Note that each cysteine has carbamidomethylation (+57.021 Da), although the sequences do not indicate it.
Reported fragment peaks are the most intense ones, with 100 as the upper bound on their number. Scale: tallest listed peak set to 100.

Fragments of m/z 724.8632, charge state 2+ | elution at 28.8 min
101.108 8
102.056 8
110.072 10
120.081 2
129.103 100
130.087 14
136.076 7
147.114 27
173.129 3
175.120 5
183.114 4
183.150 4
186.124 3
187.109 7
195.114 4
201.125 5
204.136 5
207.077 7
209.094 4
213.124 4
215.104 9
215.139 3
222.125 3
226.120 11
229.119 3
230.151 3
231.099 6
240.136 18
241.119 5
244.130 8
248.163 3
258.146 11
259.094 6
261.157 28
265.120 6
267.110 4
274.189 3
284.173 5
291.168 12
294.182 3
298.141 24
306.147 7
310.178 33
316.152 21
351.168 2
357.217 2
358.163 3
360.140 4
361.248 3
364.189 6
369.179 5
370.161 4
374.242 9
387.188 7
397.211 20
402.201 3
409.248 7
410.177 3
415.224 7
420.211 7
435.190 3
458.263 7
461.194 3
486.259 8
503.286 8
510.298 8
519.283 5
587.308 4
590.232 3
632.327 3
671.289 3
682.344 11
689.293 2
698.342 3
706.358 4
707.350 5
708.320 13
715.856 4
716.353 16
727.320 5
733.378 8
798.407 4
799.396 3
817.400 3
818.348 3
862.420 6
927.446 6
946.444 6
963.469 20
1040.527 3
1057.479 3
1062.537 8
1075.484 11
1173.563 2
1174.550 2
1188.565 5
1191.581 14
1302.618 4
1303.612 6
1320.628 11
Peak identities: 101.108 = a(1), 102.056 = E immonium, 129.103 = y(1)-H2O, 130.087 = y(1)-NH3, 147.114 = y(1), 230.151 = a(2), 240.136 = b(2)-H2O, 241.119 = b(2)-NH3, 244.130 = y(2)-NH3, 258.146 = b(2), 261.157 = y(2), 357.217 = y(3)-NH3, 358.163 = internal-EEV, 360.140 = internal-ETE, 369.179 = b(3)-H2O, 370.161 = b(3)-NH3, 374.242 = y(3), 387.188 = b(3), 458.263 = a(4), 461.194 = internal-TETE, 486.259 = b(4), 503.286 = y(4), 587.308 = b(5), 632.327 = y(5), 698.342 = b(6)-H2O, 715.856 = parent-H2O++, 716.353 = b(6), 733.378 = y(6), 817.400 = b(7), 862.420 = y(7), 946.444 = b(8), 963.469 = y(8), 1057.479 = b(9)-H2O, 1062.537 = y(9), 1075.484 = b(9), 1173.563 = y(10)-H2O, 1174.550 = y(10)-NH3, 1188.565 = b(10), 1191.581 = y(10), 1302.618 = b(11), 1320.628 = y(11)
Matches: {"KEEVTETEELNK": 0.99}
Modifications: none
Elemental formula: C60H101N15O26
Share of listed intensity explained: 52%
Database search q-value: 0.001

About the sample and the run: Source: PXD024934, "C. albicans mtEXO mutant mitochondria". The sample material stems from Candida albicans. Recorded for this sample: material: isolated mitochondria; extract: FASP trypsin digest. Protein digestion was performed with trypsin. Precursors were fragmented using HCD; instrument: LTQ Orbitrap Elite.